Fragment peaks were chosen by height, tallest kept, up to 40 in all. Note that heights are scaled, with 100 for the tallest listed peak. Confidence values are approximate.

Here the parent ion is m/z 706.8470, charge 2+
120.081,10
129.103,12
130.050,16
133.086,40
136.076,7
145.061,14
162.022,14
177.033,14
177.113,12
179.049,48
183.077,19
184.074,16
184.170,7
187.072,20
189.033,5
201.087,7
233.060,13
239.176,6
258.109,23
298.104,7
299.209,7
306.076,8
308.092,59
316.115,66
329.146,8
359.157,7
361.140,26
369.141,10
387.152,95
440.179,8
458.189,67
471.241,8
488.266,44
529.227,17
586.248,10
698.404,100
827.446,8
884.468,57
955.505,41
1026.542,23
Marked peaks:
| m/z | ion |
|---|---|
| 130.050 | b1+ |
| 183.077 | b2-H2O+ |
| 187.072 | int. AD |
| 201.087 | b2+ |
| 258.109 | int. ADA |
| 298.104 | b3-H2O+ |
| 316.115 | b3+ |
| 329.146 | int. ADAA |
| 359.157 | a4+ |
| 369.141 | b4-H2O+ |
| 387.152 | b4+ |
| 440.179 | b5-H2O+ |
| 458.189 | b5+ |
| 471.241 | y4-NH3+ |
| 488.266 | y4+ |
| 529.227 | b6+ |
| 586.248 | b7+ |
| 698.404 | y6+ |
| 827.446 | y7+ |
| 884.468 | y8+ |
| 955.505 | y9+ |
| 1026.542 | y10+ |
First choice: (ac)-SADAAAGEPLPRLC
Confidence: 99%
Could also be: none
Modifications: acetylation on the N-terminus
Precursor error: +2.0 ppm
Share of listed intensity explained: 67%
Cleavages seen: 9 of 13
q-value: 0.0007
Order not shown by the fragments: P9-L10, P11-C14

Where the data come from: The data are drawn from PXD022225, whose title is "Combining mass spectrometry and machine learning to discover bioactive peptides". Species: Mus musculus. These peptides were analyzed without prior protease digestion. Note that fragmentation was by HCD.